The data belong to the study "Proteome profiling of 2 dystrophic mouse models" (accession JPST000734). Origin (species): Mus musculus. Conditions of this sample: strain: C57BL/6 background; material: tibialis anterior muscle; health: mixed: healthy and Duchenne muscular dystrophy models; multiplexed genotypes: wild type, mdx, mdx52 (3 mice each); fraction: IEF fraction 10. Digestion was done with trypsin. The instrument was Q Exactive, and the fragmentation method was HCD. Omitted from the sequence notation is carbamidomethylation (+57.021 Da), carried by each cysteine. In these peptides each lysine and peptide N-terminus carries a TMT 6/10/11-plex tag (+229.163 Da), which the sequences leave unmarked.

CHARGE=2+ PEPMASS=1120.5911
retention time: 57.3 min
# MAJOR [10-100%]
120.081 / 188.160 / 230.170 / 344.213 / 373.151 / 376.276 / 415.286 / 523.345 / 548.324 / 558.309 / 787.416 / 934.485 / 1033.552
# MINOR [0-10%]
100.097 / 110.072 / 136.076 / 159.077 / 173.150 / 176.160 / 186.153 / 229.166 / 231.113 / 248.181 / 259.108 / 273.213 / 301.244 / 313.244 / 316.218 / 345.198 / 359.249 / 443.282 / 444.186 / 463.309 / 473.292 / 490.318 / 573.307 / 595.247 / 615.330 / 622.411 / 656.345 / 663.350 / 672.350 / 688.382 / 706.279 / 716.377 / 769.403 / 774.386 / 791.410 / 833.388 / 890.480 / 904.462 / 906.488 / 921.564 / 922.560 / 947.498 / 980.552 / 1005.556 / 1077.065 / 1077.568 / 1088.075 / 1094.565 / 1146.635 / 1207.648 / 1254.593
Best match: NVDGTAFVIFGVQDGDK
Probability correct: 90%
Mods: only the fixed ones; Chemical formula: C95[13C]8H160N22[15N]2O31; Theoretical neutral mass: 2239.1890 Da; Error: -9.5 ppm; Share of listed intensity explained: 71%; Bond coverage: 15 of 16; Protein: Complement C3 (C3, P01027)
Fragment assignments: y1 376.276; y3 548.324; y4 663.350; y5 791.410; y6 890.480; y7 947.498; y8 1094.565; y9 1207.648; b1 344.213; b2 443.282; b3 558.309; b4 615.330; b5 716.377; b6 787.416; b7 934.485; b8 1033.552; b9 1146.635; y1-NH3 359.249; y2-H2O 473.292; y5-NH3 774.386; b6-H2O 769.403; a1 316.218; a2 415.286; a5 688.382; a7 906.488; a8 1005.556; int GT 159.077; immonium F 120.081; cleaved tag 230.170